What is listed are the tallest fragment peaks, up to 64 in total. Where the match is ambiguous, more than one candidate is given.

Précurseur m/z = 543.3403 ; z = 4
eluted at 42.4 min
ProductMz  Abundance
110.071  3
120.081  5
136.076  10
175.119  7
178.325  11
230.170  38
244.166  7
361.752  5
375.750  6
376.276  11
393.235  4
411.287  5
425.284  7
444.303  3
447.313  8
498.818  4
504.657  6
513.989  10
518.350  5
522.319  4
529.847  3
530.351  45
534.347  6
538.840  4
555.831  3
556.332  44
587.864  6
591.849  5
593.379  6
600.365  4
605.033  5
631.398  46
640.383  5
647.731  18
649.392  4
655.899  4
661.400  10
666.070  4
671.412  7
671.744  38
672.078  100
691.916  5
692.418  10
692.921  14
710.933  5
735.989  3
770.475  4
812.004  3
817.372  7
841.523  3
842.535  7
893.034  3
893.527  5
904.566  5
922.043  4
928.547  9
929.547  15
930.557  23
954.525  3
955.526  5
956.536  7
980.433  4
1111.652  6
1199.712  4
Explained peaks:
  376.276 y1
  447.313 y2
  534.347 y3
  631.398 y4
  530.351 y6²⁺
  587.864 y7²⁺
  661.400 y8²⁺
  710.933 y9²⁺
  593.379 y10³⁺
  393.235 b1
  375.750 b2²⁺
  425.284 b3²⁺
  498.818 b4²⁺
  1111.652 b5
  556.332 b5²⁺
  591.849 b6²⁺
  770.475 b7²⁺
  513.989 b7³⁺
  538.840 p-H2O⁴⁺
  120.081 immonium F
  136.076 immonium Y
  230.170 whole tag
Candidate peptides:
1. (+229.16)-YK(+229.16)VFDAK(+229.16)PSAK(+229.16) (0.99)
Modifications: a TMT 6/10/11-plex tag on the N-terminus, a TMT 6/10/11-plex tag on K2, a TMT 6/10/11-plex tag on K7 and a TMT 6/10/11-plex tag on K11 | Formula: C91[13C]16H172N18[15N]4O24 | Theoretical neutral mass: 2169.3333 Da | Precursor mass error: -0.6 ppm | Matched intensity: 42% | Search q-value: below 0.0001 | From protein: Heterogeneous nuclear ribonucleoprotein L-like (HNRNPLL, Q8WVV9)

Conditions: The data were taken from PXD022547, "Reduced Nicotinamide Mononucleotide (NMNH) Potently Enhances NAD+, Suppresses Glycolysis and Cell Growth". The sample was taken from Homo sapiens. The sample: material: cultured cells. Protease used: trypsin. Run on Orbitrap Fusion Lumos, fragmented with HCD.